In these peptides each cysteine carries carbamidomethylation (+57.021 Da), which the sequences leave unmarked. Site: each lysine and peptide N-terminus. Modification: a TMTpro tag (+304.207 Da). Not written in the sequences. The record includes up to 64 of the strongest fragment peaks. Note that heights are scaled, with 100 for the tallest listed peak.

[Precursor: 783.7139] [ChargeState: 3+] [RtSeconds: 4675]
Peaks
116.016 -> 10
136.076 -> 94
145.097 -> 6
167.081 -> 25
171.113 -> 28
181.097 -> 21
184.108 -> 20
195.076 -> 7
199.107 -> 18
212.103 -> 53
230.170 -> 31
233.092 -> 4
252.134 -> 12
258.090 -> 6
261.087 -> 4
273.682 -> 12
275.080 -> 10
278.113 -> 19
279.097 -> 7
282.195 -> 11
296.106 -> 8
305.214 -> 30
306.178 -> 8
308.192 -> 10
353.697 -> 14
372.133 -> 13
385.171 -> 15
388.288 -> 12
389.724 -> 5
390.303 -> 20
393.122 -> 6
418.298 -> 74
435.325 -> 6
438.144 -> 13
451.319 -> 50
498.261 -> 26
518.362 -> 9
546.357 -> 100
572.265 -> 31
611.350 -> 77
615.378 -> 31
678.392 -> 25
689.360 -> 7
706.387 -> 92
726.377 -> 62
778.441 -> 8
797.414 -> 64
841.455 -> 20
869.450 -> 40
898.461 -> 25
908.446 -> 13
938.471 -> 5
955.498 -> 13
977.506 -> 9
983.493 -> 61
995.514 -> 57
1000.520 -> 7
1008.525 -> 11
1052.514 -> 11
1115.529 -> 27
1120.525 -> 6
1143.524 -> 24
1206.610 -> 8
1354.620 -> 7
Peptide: LQCYNCPNPTADCK 99%
Elemental formula: C86[13C]14H159N23[15N]4O31S3
Calculated monoisotopic mass: 2348.1209 Da
Error: -0.4 ppm
Backbone bonds with an ion: 12 of 13
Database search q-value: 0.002
Peptide ends: one end was not made by the enzyme
Order not shown by the fragments: P7-N8
Peaks accounted for:
* 136.076 = imm Y
* 171.113 = int. PT-CO
* 181.097 = int. PT-H2O
* 184.108 = int. PN-CO
* 199.107 = int. PT
* 212.103 = int. PN
* 258.090 = int. CP
* 275.080 = int. NC
* 278.113 = int. YN
* 305.214 = cleaved tag
* 306.178 = y2^2
* 372.133 = int. NCP
* 385.171 = int. PTAD
* 390.303 = a1
* 418.298 = b1
* 438.144 = int. CYN
* 451.319 = y1
* 498.261 = y6^2
* 518.362 = a2
* 546.357 = b2
* 611.350 = y2
* 678.392 = a3
* 689.360 = b3-NH3
* 706.387 = b3
* 726.377 = y3
* 797.414 = y4
* 841.455 = a4
* 869.450 = b4
* 898.461 = y5
* 955.498 = a5
* 977.506 = y6-H2O
* 983.493 = b5
* 995.514 = y6
* 1115.529 = a6
* 1143.524 = b6
* 1206.610 = y8
* 1354.620 = b8

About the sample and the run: Sample from Homo sapiens. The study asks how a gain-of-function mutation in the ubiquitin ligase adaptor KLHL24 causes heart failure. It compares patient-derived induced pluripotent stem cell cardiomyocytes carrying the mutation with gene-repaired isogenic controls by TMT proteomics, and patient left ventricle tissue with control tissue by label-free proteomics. The enzyme used for digestion was trypsin. Instrument: Orbitrap Exploris 480 (fragmentation by HCD).